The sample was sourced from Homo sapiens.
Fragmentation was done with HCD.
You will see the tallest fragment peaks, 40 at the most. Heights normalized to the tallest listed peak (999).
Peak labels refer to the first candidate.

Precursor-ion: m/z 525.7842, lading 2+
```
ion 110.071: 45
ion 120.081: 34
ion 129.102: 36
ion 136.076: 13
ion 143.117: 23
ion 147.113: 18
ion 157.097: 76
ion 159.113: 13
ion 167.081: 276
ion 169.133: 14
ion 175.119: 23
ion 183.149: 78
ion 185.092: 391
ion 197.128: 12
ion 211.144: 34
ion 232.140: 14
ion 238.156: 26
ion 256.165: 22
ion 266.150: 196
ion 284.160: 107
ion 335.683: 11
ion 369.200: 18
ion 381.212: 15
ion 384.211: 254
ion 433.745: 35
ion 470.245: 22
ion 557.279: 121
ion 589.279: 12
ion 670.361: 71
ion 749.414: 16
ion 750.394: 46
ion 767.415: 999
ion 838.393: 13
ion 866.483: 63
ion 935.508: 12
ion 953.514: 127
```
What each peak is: 175.119: y(1)+ +R | 232.140: y(2)+ +G | 369.200: y(3)+ +H | 470.245: y(4)+ +T | 557.279: y(5)+ +S | 670.361: y(6)+ +I | 335.683: y(6)++ | 767.415: y(7)+ +P | 384.211: y(7)++ | 866.483: y(8)+ +V | 433.745: y(8)++ | 953.514: y(9)+ +S | 185.092: b(2)+ +PS | 284.160: b(3)+ +V | 381.212: b(4)+ +P | 750.394: y(7)-NH3+ | 935.508: y(9)-H2O+ | 167.081: b(2)-H2O+ | 266.150: b(3)-H2O+ | 157.097: a(2)+ | 256.165: a(3)+ | 169.133: int VP-CO | 183.149: int PI-CO | 197.128: int VP | 211.144: int PI | 110.071: immonium H
Best hit: PSVPISTHGR, fairly confident, 90%
Molecular formula: C45H75N15O14 | Error: -7.6 ppm | Share of listed intensity explained: 94% | Organism: Homo sapiens | Precursor neutral mass: 1049.554 Da